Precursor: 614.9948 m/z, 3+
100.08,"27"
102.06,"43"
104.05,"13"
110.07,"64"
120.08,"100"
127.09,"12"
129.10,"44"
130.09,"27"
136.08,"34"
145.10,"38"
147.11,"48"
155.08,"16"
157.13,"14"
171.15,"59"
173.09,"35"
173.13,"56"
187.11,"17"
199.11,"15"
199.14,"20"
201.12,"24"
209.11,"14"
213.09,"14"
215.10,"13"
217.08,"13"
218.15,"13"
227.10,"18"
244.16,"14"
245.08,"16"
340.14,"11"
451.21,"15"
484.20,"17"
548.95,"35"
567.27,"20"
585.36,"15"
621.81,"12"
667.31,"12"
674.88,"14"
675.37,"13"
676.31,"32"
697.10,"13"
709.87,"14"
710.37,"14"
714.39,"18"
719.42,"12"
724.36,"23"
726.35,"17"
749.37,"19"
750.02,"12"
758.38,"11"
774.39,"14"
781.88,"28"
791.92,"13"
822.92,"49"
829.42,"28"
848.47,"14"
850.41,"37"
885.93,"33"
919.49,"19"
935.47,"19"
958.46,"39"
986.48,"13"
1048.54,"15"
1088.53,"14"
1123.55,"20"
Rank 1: VVPEEQLEAETMRIAK
ID confidence: firm
Calculated monoisotopic mass: 1841.9557 Da
Mass error: +3.7 ppm
Intensity explained: 31%
Bonds covered: 8 of 15
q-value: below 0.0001
From protein: Enoyl-CoA hydratase domain-containing protein 3, mitochondrial (Echdc3, Q9D7J9)
Position in protein: 223-238
Measured neutral mass: 1841.963 Da
Peak identities:
100.08,"27" "n/a"
102.06,"43" "imm E"
104.05,"13" "imm M"
110.07,"64" "n/a"
120.08,"100" "n/a"
127.09,"12" "n/a"
129.10,"44" "y1-H2O"
130.09,"27" "y1-NH3"
136.08,"34" "n/a"
145.10,"38" "n/a"
147.11,"48" "y1"
155.08,"16" "n/a"
157.13,"14" "n/a"
171.15,"59" "a2"
173.09,"35" "n/a"
173.13,"56" "n/a"
187.11,"17" "n/a"
199.11,"15" "n/a"
199.14,"20" "b2"
201.12,"24" "y2-NH3"
209.11,"14" "n/a"
213.09,"14" "n/a"
215.10,"13" "n/a"
217.08,"13" "n/a"
218.15,"13" "y2"
227.10,"18" "n/a"
244.16,"14" "n/a"
245.08,"16" "n/a"
340.14,"11" "n/a"
451.21,"15" "n/a"
484.20,"17" "internal PEEQ"
548.95,"35" "y14^3"
567.27,"20" "n/a"
585.36,"15" "n/a"
621.81,"12" "n/a"
667.31,"12" "n/a"
674.88,"14" "n/a"
675.37,"13" "n/a"
676.31,"32" "n/a"
697.10,"13" "n/a"
709.87,"14" "y12^2"
710.37,"14" "y12^2+i"
714.39,"18" "n/a"
719.42,"12" "y6"
724.36,"23" "n/a"
726.35,"17" "n/a"
749.37,"19" "n/a"
750.02,"12" "n/a"
758.38,"11" "n/a"
774.39,"14" "y13^2"
781.88,"28" "n/a"
791.92,"13" "n/a"
822.92,"49" "y14^2"
829.42,"28" "n/a"
848.47,"14" "y7"
850.41,"37" "n/a"
885.93,"33" "n/a"
919.49,"19" "n/a"
935.47,"19" "n/a"
958.46,"39" "n/a"
986.48,"13" "n/a"
1048.54,"15" "y9"
1088.53,"14" "n/a"
1123.55,"20" "n/a"

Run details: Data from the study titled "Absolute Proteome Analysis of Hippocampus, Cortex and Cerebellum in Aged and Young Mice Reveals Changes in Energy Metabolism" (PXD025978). The sample originates from Mus musculus. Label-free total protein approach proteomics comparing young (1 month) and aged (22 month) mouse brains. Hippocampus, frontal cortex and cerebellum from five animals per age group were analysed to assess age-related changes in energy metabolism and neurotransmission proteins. Experimental condition: strain: C57BL/10J; extract: SDS lysate, MED FASP LysC and trypsin digest. Protein digestion was performed with trypsin. These are HCD spectra acquired on Q Exactive HF.